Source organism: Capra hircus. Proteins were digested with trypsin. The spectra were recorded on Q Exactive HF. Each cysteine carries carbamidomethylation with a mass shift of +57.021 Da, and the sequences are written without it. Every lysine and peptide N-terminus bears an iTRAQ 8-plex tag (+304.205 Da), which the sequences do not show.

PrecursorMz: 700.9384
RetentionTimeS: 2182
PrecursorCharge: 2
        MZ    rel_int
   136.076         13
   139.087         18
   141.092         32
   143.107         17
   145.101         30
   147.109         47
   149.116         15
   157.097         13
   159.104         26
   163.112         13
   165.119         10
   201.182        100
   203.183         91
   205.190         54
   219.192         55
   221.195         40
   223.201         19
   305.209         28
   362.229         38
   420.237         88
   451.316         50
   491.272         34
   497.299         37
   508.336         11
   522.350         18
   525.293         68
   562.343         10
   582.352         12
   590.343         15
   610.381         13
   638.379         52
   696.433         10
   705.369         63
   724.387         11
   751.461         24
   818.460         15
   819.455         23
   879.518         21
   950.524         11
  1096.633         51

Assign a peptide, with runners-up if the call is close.
1) GYILQAK 0.98

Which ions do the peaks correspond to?
- y1, 451.316
- y2, 522.350
- b1, 362.229
- b2, 525.293
- b3, 638.379
- b4, 751.461
- b5, 879.518
- a2, 497.299
- a3, 610.381
- immonium Y, 136.076
- intact tag, 305.209

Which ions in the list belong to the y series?
y1 and y2.

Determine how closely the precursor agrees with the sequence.
Theoretical m/z = 700.9397, thus error = -1.9 ppm.

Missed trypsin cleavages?
Zero missed sites.